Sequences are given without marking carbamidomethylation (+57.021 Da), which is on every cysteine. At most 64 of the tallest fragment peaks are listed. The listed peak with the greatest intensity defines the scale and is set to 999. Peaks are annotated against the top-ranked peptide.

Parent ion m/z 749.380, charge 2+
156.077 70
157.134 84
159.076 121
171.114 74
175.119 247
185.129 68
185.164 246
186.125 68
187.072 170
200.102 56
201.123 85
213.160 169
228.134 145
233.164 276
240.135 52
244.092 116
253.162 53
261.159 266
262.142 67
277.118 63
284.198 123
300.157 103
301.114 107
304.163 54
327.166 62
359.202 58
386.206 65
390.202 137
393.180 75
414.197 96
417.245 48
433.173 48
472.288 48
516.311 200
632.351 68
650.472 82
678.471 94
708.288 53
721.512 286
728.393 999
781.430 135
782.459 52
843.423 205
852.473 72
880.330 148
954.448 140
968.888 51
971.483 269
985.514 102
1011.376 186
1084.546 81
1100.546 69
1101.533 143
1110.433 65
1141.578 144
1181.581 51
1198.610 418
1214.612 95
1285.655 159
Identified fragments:
175.119  y1 +R
304.163  y2 +E
417.245  y3 +L
516.311  y4 +V
728.393  y6 +PD
843.423  y7 +D
971.483  y8 +Q
1084.546  y9 +I
1141.578  y10 +G
1198.610  y11 +G
187.072  b2 +DA
300.157  b3 +I
414.197  b5 +GG
954.448  y8-NH3
1181.581  y11-NH3
159.076  a2
386.206  a5
157.134  internal-AI-CO
171.114  internal-IG
185.129  internal-AI
185.164  internal-VL-CO
213.160  internal-VL
228.134  internal-IGG
244.092  internal-QD
Top hit: DAIGGIQDPDVLER (0.99)
PTMs: none | Formula: C63H104N18O24 | Matched intensity: 55% | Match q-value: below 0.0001 | Residues whose order the peaks leave open: D1-A2, P9-D10

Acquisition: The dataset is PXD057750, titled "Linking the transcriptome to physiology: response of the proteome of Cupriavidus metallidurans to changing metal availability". organism=Cupriavidus metallidurans CH34. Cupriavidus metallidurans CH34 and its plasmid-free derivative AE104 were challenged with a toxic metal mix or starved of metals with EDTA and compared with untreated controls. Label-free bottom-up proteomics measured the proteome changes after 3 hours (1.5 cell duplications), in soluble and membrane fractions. Experimental condition: medium: Tris-buffered mineral salt medium with sodium gluconate. Protease used: trypsin. Setup: Orbitrap Exploris 480, HCD.